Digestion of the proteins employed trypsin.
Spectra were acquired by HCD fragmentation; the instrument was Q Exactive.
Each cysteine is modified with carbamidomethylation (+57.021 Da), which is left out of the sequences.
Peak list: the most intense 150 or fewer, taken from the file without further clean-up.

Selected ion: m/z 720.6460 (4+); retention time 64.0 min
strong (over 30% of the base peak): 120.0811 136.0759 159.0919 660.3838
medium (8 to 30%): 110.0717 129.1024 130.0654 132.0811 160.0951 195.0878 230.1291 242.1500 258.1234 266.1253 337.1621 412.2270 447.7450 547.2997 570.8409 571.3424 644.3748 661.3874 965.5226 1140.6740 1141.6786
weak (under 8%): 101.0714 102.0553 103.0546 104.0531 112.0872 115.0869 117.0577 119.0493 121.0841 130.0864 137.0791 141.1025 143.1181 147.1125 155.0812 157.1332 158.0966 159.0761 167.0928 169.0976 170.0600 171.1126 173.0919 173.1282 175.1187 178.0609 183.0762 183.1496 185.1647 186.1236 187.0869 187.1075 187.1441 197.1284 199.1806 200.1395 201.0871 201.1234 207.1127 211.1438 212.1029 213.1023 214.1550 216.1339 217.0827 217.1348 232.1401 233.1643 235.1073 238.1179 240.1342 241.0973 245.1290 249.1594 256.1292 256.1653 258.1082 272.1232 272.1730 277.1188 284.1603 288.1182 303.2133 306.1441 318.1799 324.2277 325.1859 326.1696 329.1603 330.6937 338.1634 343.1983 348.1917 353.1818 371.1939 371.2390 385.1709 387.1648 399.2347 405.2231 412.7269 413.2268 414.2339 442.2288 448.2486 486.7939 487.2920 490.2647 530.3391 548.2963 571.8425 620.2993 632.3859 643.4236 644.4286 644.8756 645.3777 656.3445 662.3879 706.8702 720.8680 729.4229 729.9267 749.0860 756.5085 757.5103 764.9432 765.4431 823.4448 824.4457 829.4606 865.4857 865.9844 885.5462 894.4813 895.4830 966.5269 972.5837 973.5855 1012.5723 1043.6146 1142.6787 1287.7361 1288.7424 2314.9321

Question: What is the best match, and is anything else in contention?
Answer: GHAAPILYAAWAEAGLFPASELLNLRK
Certainty: 0.99

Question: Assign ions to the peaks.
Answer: 147.1125 [y1 +K], 303.2133 [y2 +R], 530.3391 [y4 +NL], 643.4236 [y5 +L], 756.5085 [y6 +L], 885.5462 [y7 +E], 972.5837 [y8 +S], 486.7939 [y8^2+], 1043.6146 [y9 +A], 1140.6740 [y10 +P], 570.8409 [y10^2+], 1287.7361 [y11 +F], 644.3748 [y11^2+], 729.4229 [y13^2+ +GL], 764.9432 [y14^2+ +A], 829.4606 [y15^2+ +E], 195.0878 [b2 +GH], 266.1253 [b3 +A], 337.1621 [b4 +A], 547.2997 [b6 +PI], 660.3838 [b7 +L], 330.6937 [b7^2+], 823.4448 [b8 +Y], 412.2270 [b8^2+], 894.4813 [b9 +A], 447.7450 [b9^2+], 965.5226 [b10 +A], 129.1024 [y1-H2O], 130.0864 [y1-NH3], 200.1395 [y3-NH3^2+], 167.0928 [a2], 632.3859 [a7], 141.1025 [AP-CO internal], 143.1181 [GL-CO internal], 159.0761 [AS internal], 169.0976 [AP internal], 171.1126 [GL internal], 173.0919 [AE-CO internal], 183.0762 [AE-H2O internal], 183.1496 [PI-CO internal], 201.0871 [AE internal], 207.1127 [YA-CO internal], 211.1438 [PI internal], 217.0827 [SE internal], 217.1348 [FP-CO internal], 230.1291 [AW-CO internal], 235.1073 [YA internal], 238.1179 [PAS-H2O internal], 240.1342 [AAP internal], 242.1500 [AGL internal], 245.1290 [FP internal], 256.1292 [PAS internal], 258.1082 [EAG internal], 258.1234 [AW internal], 272.1232 [AEA internal], 288.1182 [ASE internal], 306.1441 [YAA internal], 318.1799 [GLF internal], 324.2277 [PIL internal], 329.1603 [AAW internal], 348.1917 [LYA internal], 371.1939 [EAGL internal], 385.1709 [PASE internal], 387.1648 [WAE internal], 487.2920 [PILY internal], 102.0553 [imm(E)], 110.0717 [imm(H)], 112.0872 [imm(R-NH3)], 120.0811 [imm(F)], 136.0759 [imm(Y)], 159.0919 [imm(W)], 121.0841 [imm(F) isotope], 137.0791 [imm(Y) isotope], 160.0951 [imm(W) isotope], 338.1634 [b4 isotope], 412.7269 [b8^2+ isotope], 413.2268 [b8^2+ 2nd isotope], 448.2486 [b9^2+ isotope], 571.3424 [y10^2+ isotope], 571.8425 [y10^2+ 2nd isotope], 644.4286 [y5 isotope], 644.8756 [y11^2+ isotope], 645.3777 [y11^2+ 2nd isotope], 661.3874 [b7 isotope], 662.3879 [b7 2nd isotope], 729.9267 [y13^2+ isotope], 757.5103 [y6 isotope], 765.4431 [y14^2+ isotope], 824.4457 [b8 isotope], 895.4830 [b9 isotope], 966.5269 [b10 isotope], 973.5855 [y8 isotope], 1141.6786 [y10 isotope], 1142.6787 [y10 2nd isotope], 1288.7424 [y11 isotope]